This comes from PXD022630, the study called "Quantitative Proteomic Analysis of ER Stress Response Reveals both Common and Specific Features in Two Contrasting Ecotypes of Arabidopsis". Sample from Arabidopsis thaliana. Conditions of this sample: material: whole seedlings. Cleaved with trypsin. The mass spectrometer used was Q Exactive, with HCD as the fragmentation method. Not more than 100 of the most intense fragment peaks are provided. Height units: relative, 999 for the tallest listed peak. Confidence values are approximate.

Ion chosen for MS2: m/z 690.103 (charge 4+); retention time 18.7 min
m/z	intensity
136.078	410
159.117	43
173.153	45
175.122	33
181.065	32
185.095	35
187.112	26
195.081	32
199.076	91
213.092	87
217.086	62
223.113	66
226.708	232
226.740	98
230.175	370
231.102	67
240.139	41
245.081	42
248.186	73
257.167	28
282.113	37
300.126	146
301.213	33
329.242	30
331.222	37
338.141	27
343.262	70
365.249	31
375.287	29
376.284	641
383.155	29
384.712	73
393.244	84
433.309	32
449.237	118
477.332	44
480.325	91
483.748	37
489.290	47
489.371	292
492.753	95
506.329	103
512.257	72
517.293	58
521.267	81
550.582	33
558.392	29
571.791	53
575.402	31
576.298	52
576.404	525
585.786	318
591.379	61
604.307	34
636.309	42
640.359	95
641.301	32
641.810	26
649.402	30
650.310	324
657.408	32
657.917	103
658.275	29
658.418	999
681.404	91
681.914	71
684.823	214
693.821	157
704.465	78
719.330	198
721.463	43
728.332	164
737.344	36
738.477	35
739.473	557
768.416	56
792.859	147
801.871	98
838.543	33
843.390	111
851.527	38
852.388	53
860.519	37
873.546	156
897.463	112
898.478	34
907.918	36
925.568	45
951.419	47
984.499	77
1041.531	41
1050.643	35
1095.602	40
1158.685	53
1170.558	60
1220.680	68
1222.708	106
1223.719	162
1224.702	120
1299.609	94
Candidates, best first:
1. (tmt)-LHC(cam)QESGEESSETESVYSLK(tmt) (confidence 99%)
Modified residues: a TMT 6/10/11-plex tag on the N-terminus, carbamidomethylation on C3 and a TMT 6/10/11-plex tag on K20
Formula: C110[13C]8H187N27[15N]2O44S
Monoisotopic mass: 2756.3216 Da
Matched intensity: 59%
Neutral mass: 2756.383 Da
Labelled peaks: 376.28 = y1 | 739.47 = y4 | 576.40 = y3 | 136.08 = Imm-Y | 230.18 = intact tag | 650.31 = b9(2+) | 585.79 = b8(2+) | 489.37 = y2 | 684.82 = b10-18(2+) | 728.33 = b11-18(2+) | 693.82 = b10(2+) | 792.86 = b12-18(2+) | 449.24 = b5(2+) | 897.46 = b5 | 843.39 = b13-18(2+) | 801.87 = b12(2+) | 492.75 = b6(2+) | 640.36 = b3 | 1299.61 = b9 | 480.33 = b2 | 199.08 = internal ES-18 | 213.09 = internal ET-18 | 521.27 = b7(2+) | 984.50 = b6 | 384.71 = b4(2+) | 512.26 = b7-18(2+) | 343.26 = b1 | 231.10 = internal ET | 217.09 = internal ES | 1170.56 = b8 | 768.42 = b4 | 852.39 = b13(2+) | 951.42 = b15-18(2+) | 925.57 = y6 | 159.12 = internal SV-28 | 721.46 = y4-18 | 1041.53 = b7 | 483.75 = b6-18(2+) | 737.34 = b11(2+) | 907.92 = b14-18(2+) | 898.48 = b5+i | 838.54 = y5 | 641.30 = b9-18(2+) | 558.39 = y3-18 | 641.81 = b9-18(2+)+i | 187.11 = internal SV